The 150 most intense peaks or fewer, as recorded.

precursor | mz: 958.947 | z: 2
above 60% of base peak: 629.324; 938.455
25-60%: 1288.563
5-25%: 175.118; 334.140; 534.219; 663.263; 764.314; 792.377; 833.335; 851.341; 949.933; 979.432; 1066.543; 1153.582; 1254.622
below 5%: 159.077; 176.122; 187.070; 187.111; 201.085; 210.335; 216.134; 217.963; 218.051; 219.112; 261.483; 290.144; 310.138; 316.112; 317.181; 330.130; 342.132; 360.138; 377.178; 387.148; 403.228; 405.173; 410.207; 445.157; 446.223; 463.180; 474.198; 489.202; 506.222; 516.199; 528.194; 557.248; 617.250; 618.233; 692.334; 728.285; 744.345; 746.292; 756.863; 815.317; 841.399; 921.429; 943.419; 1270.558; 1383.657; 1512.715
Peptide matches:
* FADAEETSKPPDPELDR - almost certain, 99%
Monoisotopic mass: 1915.8800 Da; Explained intensity: 95%; Cleavages seen: 14 of 16; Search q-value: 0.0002; Stretches of unproven order: F1-A2, P13-E14
Fragment matches: int(AD-CO) = 159.077 | y1 = 175.118 | y1 isotope = 176.122 | int(AD) = 187.070 | int(AE) = 201.085 | int(SK) = 216.134 | b2 = 219.112 | y2 = 290.144 | int(PPD) = 310.138 | int(DAE) = 316.112 | int(TSK) = 317.181 | int(AEE) = 330.130 | b3 = 334.140 | int(EET) = 360.138 | a4 = 377.178 | int(ADAE) = 387.148 | y3 = 403.228 | b4 = 405.173 | int(DAEE) = 445.157 | int(ETSK) = 446.223 | a5 = 506.222 | b5-H2O = 516.199 | b5 = 534.219 | y5 = 629.324 | b6 = 663.263 | y12 2+ = 692.334 | y6 = 744.345 | b7-H2O = 746.292 | y13 2+ = 756.863 | b7 = 764.314 | y14 2+ = 792.377 | b8-H2O = 833.335 | y7 = 841.399 | b8 = 851.341 | y8-NH3 = 921.429 | y8 = 938.455 | parent-H2O 2+ = 949.933 | b9 = 979.432 | y9 = 1066.543 | y10 = 1153.582 | y11 = 1254.622 | b12-H2O = 1270.558 | b12 = 1288.563 | y12 = 1383.657 | y13 = 1512.715

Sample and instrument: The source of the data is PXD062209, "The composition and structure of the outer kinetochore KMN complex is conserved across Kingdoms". Sample from Arabidopsis thaliana. Recorded for this sample: material: cell suspension culture; extract: GSrhino affinity purification, on-bead digest. enzyme=trypsin. Instrument = Q Exactive.